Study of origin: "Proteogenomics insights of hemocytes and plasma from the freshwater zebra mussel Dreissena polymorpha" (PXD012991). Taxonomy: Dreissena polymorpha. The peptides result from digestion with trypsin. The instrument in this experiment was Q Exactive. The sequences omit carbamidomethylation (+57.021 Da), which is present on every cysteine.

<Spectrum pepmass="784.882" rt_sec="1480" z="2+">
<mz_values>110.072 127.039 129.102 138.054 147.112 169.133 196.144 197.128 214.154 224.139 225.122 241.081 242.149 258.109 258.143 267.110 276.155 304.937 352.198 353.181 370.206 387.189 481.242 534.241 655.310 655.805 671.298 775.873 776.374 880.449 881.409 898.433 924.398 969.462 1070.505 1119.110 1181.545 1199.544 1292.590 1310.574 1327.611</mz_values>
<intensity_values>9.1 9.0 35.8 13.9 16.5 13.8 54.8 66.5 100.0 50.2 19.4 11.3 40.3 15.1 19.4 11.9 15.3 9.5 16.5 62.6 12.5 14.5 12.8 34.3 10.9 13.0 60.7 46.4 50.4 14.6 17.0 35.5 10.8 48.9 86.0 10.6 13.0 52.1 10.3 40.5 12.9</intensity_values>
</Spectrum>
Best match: QLQETANLHEEEK
Reliability: firm
Theoretical neutral mass: 1567.7478 Da
Backbone bonds with an ion: 9 of 12
Protein: FERM domain-containing protein (DPMN_055454, A0A9D4CQT9)
Residues: 395-407
Neutral mass: 1567.749 Da
Peak identities: [(110.072, "Imm-H"), (129.102, "y1-H2O"), (147.112, "y1"), (214.154, "a2"), (224.139, "b2-H2O"), (225.122, "b2-NH3"), (242.149, "b2"), (258.109, "int. QE"), (258.143, "y2-H2O"), (267.110, "int. HE"), (276.155, "y2"), (352.198, "b3-H2O"), (353.181, "b3-NH3"), (370.206, "b3"), (387.189, "y3-H2O"), (481.242, "b4-H2O"), (534.241, "y4"), (655.310, "y11-H2O++"), (655.805, "y11-NH3++"), (671.298, "y5"), (775.873, "precursor-H2O++"), (776.374, "precursor-NH3++"), (880.449, "b8-H2O"), (881.409, "y7-NH3"), (898.433, "y7"), (969.462, "y8"), (1070.505, "y9"), (1181.545, "y10-H2O"), (1199.544, "y10"), (1310.574, "y11-NH3"), (1327.611, "y11")]